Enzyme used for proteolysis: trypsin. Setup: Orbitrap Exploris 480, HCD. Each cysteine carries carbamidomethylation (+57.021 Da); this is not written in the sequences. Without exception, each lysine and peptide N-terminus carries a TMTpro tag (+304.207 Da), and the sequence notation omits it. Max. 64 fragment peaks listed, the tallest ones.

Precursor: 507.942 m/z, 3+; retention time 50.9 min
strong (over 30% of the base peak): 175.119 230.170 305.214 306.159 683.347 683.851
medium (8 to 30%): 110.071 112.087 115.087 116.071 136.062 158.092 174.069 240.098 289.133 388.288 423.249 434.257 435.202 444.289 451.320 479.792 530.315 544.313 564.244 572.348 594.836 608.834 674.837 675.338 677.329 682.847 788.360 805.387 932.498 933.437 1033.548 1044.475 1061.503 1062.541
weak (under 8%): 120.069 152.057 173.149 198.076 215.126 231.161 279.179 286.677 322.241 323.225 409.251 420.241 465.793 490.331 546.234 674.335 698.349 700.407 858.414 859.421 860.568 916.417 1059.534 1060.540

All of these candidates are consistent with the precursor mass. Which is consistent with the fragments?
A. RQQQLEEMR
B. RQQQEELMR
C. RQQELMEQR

RQQQLEEMR, listed as A. Tally of matched b and y ions: 13 for A, 9 for B and 5 for C.

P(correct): 0.99
Fragment annotation:
mz,ion
175.119,y1
306.159,y2
435.202,y3
564.244,y4
677.329,y5
805.387,y6
933.437,y7
1061.503,y8
231.161,b1++
423.249,b4++
479.792,b5++
544.313,b6++
608.834,b7++
158.092,y1-NH3
289.133,y2-NH3
546.234,y4-H2O
788.360,y6-NH3
916.417,y7-NH3
1044.475,y8-NH3
572.348,b2-NH3
286.677,b2-NH3++
700.407,b3-NH3
112.087,Imm-R-NH3
305.214,tag ion